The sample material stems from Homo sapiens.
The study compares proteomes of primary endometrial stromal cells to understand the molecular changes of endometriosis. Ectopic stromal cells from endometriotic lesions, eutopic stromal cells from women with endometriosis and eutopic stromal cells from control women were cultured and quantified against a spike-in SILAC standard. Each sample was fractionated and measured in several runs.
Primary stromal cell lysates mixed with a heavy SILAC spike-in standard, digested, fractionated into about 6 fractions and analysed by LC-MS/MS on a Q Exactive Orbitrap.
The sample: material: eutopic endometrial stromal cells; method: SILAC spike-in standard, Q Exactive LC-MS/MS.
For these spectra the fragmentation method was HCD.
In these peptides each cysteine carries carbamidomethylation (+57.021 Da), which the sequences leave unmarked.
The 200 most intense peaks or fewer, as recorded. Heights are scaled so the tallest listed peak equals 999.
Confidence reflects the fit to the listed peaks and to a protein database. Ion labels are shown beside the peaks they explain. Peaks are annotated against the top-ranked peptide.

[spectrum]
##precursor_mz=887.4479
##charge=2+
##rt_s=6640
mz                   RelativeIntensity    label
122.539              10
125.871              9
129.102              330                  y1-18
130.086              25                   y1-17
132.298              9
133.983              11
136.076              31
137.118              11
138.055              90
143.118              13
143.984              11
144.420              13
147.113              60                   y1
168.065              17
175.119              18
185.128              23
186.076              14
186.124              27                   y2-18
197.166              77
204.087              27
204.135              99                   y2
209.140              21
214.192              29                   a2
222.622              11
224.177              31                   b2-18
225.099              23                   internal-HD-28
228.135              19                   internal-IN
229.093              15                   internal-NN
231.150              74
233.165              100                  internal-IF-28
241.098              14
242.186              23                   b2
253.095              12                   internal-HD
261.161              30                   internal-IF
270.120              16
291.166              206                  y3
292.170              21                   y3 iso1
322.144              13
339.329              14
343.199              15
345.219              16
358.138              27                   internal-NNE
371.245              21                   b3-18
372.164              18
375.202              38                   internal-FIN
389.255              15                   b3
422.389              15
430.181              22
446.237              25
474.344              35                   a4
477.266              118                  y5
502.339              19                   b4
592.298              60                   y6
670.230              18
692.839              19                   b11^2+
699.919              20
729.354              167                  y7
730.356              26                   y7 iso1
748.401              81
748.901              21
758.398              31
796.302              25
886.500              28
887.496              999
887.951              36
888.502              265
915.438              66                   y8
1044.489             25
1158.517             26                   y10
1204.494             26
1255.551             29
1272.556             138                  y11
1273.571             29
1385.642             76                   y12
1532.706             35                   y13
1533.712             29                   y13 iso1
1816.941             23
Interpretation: KIFINNEWHDSVSGK (99%)
Elemental formula: C80H120N22O24
Precursor error: -1.9 ppm
Intensity explained: 46%
Protein: Aldehyde dehydrogenase 1A1 (ALDH1A1, P00352)
Protein positions: 22-36
Protein's organism: Homo sapiens
Neutral mass: 1772.881 Da